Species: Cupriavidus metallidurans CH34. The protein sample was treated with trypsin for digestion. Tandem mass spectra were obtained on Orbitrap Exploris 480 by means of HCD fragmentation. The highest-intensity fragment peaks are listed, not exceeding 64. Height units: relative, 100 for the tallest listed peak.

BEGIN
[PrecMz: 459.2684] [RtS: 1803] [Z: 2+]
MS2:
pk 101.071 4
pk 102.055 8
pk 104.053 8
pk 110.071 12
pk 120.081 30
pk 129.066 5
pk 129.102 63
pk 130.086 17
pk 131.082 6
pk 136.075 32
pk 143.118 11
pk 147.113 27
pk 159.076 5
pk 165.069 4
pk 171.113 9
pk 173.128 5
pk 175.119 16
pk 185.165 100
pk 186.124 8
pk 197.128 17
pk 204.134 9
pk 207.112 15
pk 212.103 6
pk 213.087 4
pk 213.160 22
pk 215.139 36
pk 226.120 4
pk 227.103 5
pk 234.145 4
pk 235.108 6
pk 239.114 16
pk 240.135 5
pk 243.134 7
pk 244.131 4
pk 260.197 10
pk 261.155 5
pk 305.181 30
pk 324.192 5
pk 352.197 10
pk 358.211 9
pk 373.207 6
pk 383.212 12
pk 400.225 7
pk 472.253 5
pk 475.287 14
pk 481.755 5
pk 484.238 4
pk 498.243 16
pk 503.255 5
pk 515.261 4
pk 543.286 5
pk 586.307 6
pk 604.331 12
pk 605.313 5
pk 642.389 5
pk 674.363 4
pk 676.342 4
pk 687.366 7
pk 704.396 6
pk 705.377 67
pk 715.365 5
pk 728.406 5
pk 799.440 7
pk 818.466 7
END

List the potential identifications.
VITQ(+0.98)GITGK
Estimated confidence: 0.99

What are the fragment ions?
a2+ at 185.165; y7+ at 705.377; y1-H2O+ at 129.102; y3+ at 305.181; y1+ at 147.113; b2+ at 213.160; y1-NH3+ at 130.086; y5+ at 475.287; y6+ at 604.331; y2+ at 204.134; y2-H2O+ at 186.124; y8+ at 818.466; y7-H2O+ at 687.366

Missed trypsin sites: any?
Zero.